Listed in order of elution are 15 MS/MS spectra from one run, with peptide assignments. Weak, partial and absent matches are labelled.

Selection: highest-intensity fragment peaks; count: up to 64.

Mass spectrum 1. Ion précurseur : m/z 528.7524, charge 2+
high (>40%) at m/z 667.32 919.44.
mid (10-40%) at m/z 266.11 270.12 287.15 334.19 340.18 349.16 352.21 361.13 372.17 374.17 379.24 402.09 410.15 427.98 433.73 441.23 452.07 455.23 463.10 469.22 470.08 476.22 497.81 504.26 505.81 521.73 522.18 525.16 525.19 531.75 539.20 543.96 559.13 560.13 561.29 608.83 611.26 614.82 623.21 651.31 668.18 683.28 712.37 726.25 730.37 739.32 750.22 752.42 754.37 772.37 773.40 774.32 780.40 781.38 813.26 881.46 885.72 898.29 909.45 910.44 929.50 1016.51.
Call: HFRPELEE
Assignment confidence: 98%
Chemical formula: C47H69N13O15
Calculated monoisotopic mass: 1055.5036 Da
Error: -12.6 ppm
Share of listed intensity explained: 32%
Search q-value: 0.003
Cleavage: one end was not made by the enzyme
Order taken from the database: P4-E5
Fragment matches:
772.37: y6
919.44: y7
441.23: b3
667.32: b5
780.40: b6
909.45: b7
455.23: b7(2+)
372.17: y3-H2O
754.37: y6-H2O
469.22: internal PELE

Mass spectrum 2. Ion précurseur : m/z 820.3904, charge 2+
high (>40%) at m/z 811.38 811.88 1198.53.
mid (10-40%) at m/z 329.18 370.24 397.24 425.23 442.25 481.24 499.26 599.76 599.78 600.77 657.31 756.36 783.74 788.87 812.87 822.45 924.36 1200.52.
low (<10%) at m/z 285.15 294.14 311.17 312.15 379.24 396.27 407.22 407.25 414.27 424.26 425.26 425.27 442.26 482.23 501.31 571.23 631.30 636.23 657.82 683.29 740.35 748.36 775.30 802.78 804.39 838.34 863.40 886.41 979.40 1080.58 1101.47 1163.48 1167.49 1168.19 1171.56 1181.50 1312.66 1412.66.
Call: QVTIPSQ[Deamidated]EQEHSQK
Assignment confidence: 75%
Runners-up: QVTIPSQEQ[Deamidated]EHSQK (10%)
Localization is not certain.
Fragment matches (top candidate):
499.26: y4
756.36: y6
1101.47: y9
1198.53: y10
599.78: y10(2+)
1412.66: y12
329.18: b3
442.26: b4
481.24: y4-H2O
482.23: y4-NH3
1181.50: y10-NH3
311.17: b3-H2O
312.15: b3-NH3
424.26: b4-H2O
631.30: b11-NH3(2+)
811.38: p-H2O(2+)
811.88: p-NH3(2+)
571.23: internal PSQ[Deamidated]EQ

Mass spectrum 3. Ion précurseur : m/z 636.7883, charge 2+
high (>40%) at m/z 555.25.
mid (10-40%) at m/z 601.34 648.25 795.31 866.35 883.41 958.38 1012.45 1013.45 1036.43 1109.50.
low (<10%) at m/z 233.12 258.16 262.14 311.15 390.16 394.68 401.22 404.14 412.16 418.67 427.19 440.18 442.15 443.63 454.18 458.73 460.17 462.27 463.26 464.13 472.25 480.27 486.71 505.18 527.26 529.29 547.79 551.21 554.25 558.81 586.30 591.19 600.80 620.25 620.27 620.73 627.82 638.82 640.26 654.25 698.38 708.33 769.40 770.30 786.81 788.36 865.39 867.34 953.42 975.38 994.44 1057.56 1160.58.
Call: YPEEYEFAPK
Assignment confidence: 99%
Chemical formula: C61H81N11O19
Calculated monoisotopic mass: 1271.5710 Da
Error: -7.0 ppm
Share of listed intensity explained: 43%
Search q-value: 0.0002
Cleavage: one end was not made by the enzyme
Order taken from the database: E4-E6, A8-K10
Fragment matches:
462.27: y4
883.41: y7
1012.45: y8
1109.50: y9
555.25: y9(2+)
390.16: b3
958.38: b7
865.39: y7-H2O
994.44: y8-H2O
233.12: a2
648.25: internal PEEYE
795.31: internal PEEYEF
1013.45: y8 iso1

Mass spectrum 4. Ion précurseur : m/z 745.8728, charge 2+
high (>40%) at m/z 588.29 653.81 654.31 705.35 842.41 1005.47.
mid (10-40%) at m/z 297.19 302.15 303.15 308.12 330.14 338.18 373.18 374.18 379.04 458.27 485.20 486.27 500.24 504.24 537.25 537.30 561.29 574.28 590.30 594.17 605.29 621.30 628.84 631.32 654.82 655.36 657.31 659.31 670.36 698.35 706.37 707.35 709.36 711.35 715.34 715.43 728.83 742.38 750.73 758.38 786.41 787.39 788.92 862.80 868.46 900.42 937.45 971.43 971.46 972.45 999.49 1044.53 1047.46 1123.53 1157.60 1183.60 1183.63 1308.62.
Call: ALMGLYHGQ[Deamidated]VLC[Carbamidomethyl]K
Assignment confidence: 70%
Fragment matches:
705.35: y6
842.41: y7
1005.47: y8
588.29: y10(2+)
653.81: y11(2+)
486.27: b5
972.45: b9
631.32: b6-H2O
302.15: internal LMG
654.31: y11(2+) iso1

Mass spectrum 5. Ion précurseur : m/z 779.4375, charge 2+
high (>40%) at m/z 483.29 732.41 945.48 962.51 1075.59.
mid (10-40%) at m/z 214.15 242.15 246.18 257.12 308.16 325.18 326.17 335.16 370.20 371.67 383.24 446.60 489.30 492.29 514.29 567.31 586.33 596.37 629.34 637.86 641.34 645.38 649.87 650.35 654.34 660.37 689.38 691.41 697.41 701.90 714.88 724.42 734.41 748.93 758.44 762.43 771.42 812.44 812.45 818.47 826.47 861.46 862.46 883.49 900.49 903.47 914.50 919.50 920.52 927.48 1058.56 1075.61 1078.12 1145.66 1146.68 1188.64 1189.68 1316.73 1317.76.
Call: IQQILTESLK[Carbamyl]DVK
Assignment confidence: 80%
Runners-up: IQQILTESLKDVK[Carbamyl] (5%)
Localization is not certain.
Fragment matches (top candidate):
246.18: y2
645.38: y5
732.41: y6
861.46: y7
962.51: y8
1075.61: y9
1316.73: y11
242.15: b2
370.20: b3
483.29: b4
596.37: b5
697.41: b6
826.47: b7
514.29: y4-H2O
945.48: y8-NH3
1058.56: y9-NH3
586.33: y10-NH3(2+)
649.87: y11-H2O(2+)
650.35: y11-NH3(2+)
257.12: internal QQ
862.46: y7 iso1

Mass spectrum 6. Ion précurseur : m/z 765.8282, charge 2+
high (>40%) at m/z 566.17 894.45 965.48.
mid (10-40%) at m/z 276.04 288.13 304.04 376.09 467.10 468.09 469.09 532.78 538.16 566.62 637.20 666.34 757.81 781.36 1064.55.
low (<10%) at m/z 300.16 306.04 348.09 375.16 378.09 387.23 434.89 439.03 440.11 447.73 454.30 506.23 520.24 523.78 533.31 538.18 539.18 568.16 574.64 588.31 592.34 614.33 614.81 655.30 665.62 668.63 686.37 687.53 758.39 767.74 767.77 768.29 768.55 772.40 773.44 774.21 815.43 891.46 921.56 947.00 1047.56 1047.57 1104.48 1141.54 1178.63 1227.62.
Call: C[Pyro-carbamidomethyl]C[Carbamidomethyl]YVALDFDKEK
Assignment confidence: 90%
Calculated monoisotopic mass: 1529.6531 Da
Error: -7.3 ppm
Share of listed intensity explained: 50%
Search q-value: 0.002
Order taken from the database: C1-C2, F8-K12
Fragment matches:
666.34: y5
781.36: y6
894.45: y7
447.73: y7(2+)
965.48: y8
1064.55: y9
532.78: y9(2+)
1227.62: y10
304.04: b2
467.10: b3
566.17: b4
637.20: b5
523.78: y9-H2O(2+)
276.04: a2
538.18: a4
520.24: internal FDKE

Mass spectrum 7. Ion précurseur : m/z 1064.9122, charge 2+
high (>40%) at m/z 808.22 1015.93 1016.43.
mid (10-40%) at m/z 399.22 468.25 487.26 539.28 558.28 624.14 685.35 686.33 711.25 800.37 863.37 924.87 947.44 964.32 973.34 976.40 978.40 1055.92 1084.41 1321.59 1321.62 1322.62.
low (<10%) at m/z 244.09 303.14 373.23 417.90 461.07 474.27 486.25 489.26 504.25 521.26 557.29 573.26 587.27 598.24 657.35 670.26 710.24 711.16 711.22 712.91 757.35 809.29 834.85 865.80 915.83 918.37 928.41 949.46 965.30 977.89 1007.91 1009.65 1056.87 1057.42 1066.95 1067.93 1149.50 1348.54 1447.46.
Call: LADVSAQDFSMRPSYS[Phospho]DC[Carbamidomethyl]
Assignment confidence: 75%
Runners-up: LADVSAQDFSMRPS[Phospho]YSDC[Carbamidomethyl] (15%)
Localization is not certain.
Fragment matches (top candidate):
461.07: y3
624.14: y4
711.16: y5
808.22: y6
964.32: y7
865.80: y14(2+)
399.22: b4
486.25: b5
557.29: b6
685.35: b7
800.37: b8
947.44: b9
1321.62: b12
918.37: b16(2+)
710.24: y6-H3PO4
1084.41: y9-H3PO4
468.25: b5-H2O
539.28: b6-H2O
657.35: a7
1015.93: p-H3PO4(2+)
1055.92: p-H2O(2+)
244.09: internal QD
504.25: internal RPSY
1016.43: p-H3PO4(2+) iso1
1322.62: b12 iso1

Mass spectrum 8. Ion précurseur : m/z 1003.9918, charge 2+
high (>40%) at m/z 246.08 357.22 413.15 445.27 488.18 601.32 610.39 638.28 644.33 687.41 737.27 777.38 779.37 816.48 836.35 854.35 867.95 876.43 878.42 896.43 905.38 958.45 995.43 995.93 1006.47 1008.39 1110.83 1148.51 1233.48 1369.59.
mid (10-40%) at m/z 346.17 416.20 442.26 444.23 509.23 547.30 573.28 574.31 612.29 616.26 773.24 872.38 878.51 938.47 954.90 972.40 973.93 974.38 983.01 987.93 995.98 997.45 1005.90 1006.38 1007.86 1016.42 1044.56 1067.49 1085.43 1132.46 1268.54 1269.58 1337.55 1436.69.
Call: TILNMMEENDKLENIAK selected as M+1
Assignment confidence: 75%
Fragment matches:
445.27: y4
574.31: y5
687.41: y6
1044.56: y9
896.43: y15(2+)
442.26: b4

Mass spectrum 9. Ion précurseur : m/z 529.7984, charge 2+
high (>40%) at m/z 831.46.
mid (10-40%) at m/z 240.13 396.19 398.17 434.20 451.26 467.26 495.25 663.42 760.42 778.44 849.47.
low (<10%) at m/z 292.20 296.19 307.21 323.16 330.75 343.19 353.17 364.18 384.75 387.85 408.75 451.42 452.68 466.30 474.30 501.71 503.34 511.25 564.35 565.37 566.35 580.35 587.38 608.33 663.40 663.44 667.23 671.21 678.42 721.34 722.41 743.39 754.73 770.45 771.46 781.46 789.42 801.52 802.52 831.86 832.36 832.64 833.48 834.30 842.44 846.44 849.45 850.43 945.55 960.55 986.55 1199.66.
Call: no reliable match

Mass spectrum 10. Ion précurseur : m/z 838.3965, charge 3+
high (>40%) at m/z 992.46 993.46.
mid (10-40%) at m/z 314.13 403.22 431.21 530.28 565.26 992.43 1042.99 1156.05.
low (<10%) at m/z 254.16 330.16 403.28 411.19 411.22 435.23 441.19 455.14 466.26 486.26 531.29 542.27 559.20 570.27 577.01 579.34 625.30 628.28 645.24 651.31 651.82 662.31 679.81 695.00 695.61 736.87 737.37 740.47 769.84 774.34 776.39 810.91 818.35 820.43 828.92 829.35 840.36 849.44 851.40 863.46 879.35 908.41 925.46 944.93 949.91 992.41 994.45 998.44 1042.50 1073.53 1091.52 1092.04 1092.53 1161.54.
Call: TTEVVPALDDLNSHVTC[Carbamidomethyl]SVYHR
Assignment confidence: 90%
Chemical formula: C107H169N31O37S
Calculated monoisotopic mass: 2512.2016 Da
Error: -13.5 ppm
Share of listed intensity explained: 27%
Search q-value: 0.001
Cleavage: one end was not made by the enzyme
Order taken from the database: P6-A7, L8-T16, C17-R22
Fragment matches:
411.19: y6(2+)
908.41: y15(2+)
992.46: y17(2+)
1091.52: y19(2+)
1156.05: y20(2+)
431.21: b4
530.28: b5
314.13: b3-H2O
1092.53: b20-H2O(2+)
1161.54: b21-NH3(2+)
403.22: a4
330.16: internal TEV

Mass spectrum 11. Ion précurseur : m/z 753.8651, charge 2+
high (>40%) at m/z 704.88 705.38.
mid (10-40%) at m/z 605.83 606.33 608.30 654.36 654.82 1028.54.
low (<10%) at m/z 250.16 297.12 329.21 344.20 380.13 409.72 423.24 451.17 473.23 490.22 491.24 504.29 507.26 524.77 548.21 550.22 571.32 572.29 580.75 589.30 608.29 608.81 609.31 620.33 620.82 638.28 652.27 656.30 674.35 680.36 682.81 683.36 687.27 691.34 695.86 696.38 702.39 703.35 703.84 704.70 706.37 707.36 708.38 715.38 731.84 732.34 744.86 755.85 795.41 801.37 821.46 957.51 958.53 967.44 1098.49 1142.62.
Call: no confident match

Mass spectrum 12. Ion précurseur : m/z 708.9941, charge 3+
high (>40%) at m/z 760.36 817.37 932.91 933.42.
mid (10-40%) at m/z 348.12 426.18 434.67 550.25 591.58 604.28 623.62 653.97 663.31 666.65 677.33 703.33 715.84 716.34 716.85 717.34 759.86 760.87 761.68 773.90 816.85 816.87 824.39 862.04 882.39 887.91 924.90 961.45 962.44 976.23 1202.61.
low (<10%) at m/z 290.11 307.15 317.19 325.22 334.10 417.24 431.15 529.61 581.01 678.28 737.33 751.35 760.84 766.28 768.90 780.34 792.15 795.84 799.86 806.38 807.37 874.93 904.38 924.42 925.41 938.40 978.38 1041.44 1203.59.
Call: FLTMDSPMQIHFEQLC[Carbamidomethyl]K
Assignment confidence: 99%
Chemical formula: C94H145N23O27S3
Calculated monoisotopic mass: 2123.9842 Da
Error: -11.2 ppm
Share of listed intensity explained: 46%
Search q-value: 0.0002
Cleavage: one end was not made by the enzyme
Order taken from the database: F1-L2, D5-S6, P7-M8, Q9-I10, E13-L15, C16-K17
Fragment matches:
307.15: y2
677.33: y5
824.39: y6
961.45: y7
1202.61: y9
715.84: y11(2+)
816.87: y13(2+)
882.39: y14(2+)
932.91: y15(2+)
290.11: y2-NH3
806.38: y6-H2O
807.37: y6-NH3
924.42: y15-NH3(2+)
780.34: b13-H2O(2+)
703.33: p-NH3(3+)
334.10: internal MDS
716.34: y11(2+) iso1
817.37: y13(2+) iso1
933.42: y15(2+) iso1

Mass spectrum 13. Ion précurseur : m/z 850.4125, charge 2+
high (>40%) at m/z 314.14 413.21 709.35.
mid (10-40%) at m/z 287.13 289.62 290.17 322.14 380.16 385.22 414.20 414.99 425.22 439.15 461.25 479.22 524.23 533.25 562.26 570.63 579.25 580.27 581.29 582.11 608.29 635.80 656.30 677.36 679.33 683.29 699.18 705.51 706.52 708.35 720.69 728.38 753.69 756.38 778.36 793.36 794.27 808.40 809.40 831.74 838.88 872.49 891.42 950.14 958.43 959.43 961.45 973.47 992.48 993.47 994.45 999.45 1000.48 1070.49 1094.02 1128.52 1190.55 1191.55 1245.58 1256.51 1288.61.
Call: AGGAGVPAFYTPTGYGTL
Assignment confidence: 90%
Chemical formula: C79H114N18O24
Calculated monoisotopic mass: 1698.8253 Da
Error: -8.8 ppm
Share of listed intensity explained: 34%
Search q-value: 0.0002
Cleavage: one end was not made by the enzyme
Order taken from the database: A1-G5, P7-A8, P12-T13, G14-Y15, G16-L18
Fragment matches:
290.17: y3
708.35: y7
809.40: y8
314.14: b5
413.21: b6
581.29: b8
728.38: b9
891.42: b10
992.48: b11
1190.55: b13
385.22: a6
322.14: internal TGY
479.22: internal PAFY
580.27: internal PAFYT
1191.55: b13 iso1

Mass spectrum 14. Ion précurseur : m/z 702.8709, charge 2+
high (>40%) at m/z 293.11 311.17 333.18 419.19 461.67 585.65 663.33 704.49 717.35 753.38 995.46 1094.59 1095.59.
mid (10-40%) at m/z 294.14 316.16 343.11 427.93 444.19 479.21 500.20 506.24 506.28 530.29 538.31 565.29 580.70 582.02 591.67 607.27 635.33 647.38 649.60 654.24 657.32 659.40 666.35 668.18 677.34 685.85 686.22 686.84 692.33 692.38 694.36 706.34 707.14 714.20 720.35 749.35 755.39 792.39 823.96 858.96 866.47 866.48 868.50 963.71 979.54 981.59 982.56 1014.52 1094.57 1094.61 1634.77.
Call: NPVDILSYVAWK
Assignment confidence: 90%
Chemical formula: C67H101N15O18
Calculated monoisotopic mass: 1403.7449 Da
Error: -12.6 ppm
Share of listed intensity explained: 23%
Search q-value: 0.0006
Cleavage: one end was not made by the enzyme
Order taken from the database: N1-V3, Y8-A10, W11-K12
Fragment matches:
333.18: y2
666.35: y5
753.38: y6
866.48: y7
979.54: y8
1094.59: y9
311.17: b3
316.16: y2-NH3
294.14: b3-NH3
635.33: b6-NH3
694.36: p-NH3(2+)

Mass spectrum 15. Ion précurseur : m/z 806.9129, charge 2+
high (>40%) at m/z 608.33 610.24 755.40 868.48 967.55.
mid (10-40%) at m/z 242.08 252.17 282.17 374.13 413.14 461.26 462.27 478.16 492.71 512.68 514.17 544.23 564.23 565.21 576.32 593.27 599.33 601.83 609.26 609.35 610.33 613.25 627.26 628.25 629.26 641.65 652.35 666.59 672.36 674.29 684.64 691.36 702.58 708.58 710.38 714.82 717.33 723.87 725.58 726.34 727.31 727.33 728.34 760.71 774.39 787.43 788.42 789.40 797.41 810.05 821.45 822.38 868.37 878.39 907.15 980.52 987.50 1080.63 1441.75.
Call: GNSDGTLVLFFSNLK selected as M+1
Assignment confidence: 90%
Chemical formula: C73H114N18O23
Calculated monoisotopic mass: 1610.8304 Da
Share of listed intensity explained: 39%
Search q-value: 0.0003
Order taken from the database: G1-T6, F11-K15
Fragment matches:
608.33: y5
755.40: y6
868.48: y7
967.55: y8
1080.63: y9
242.08: b3-NH3
413.14: b5-H2O
627.26: b7-H2O
628.25: b7-NH3
726.34: b8-H2O
797.41: p-H2O(2+)

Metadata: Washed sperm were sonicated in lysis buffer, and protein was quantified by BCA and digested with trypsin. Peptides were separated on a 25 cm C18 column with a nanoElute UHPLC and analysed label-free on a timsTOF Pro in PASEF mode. The sample: organism: Macaca fascicularis; material: sperm. Peptides were produced with trypsin as the protease. Tandem mass spectra were obtained on timsTOF Pro.